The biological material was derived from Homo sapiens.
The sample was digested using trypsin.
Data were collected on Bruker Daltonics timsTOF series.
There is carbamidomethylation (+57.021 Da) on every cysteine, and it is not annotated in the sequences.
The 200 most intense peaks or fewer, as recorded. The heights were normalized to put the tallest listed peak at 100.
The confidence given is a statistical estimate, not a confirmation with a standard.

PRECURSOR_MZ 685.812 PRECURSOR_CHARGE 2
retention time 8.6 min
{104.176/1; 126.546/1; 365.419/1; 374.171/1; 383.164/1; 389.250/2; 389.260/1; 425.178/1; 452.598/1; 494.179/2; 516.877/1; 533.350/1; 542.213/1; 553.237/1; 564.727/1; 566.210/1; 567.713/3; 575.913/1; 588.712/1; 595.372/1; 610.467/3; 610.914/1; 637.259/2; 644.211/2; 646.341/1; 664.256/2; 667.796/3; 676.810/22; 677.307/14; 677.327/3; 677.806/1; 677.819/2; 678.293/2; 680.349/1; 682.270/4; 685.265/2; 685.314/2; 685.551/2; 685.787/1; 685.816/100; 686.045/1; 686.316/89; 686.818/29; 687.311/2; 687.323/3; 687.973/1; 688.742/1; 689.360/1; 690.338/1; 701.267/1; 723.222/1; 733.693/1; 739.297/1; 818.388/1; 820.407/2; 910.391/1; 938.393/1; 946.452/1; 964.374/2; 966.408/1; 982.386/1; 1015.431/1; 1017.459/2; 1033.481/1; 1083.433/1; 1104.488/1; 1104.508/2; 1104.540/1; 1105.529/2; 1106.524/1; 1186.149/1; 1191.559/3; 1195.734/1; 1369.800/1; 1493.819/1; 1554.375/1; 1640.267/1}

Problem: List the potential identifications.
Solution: [Acetyl]-HSASQEGQDTIR (confidence 85%)

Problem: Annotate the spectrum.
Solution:
389.25: y3
425.18: b4
542.21: b10^2
553.24: b5
664.26: b6-H2O
676.81: precursor-H2O^2
677.31: precursor-H2O^2 M+1
677.81: precursor-H2O^2 M+2
682.27: b6
685.82: precursor^2
686.32: precursor^2 M+1
686.82: precursor^2 M+2
687.32: precursor^2 M+3
689.36: y6
739.30: b7
818.39: y7
946.45: y8
964.37: b9-H2O
982.39: b9
1033.48: y9
1083.43: b10
1104.54: y10
1191.56: y11

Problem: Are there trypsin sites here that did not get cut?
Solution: Missed sites: 0.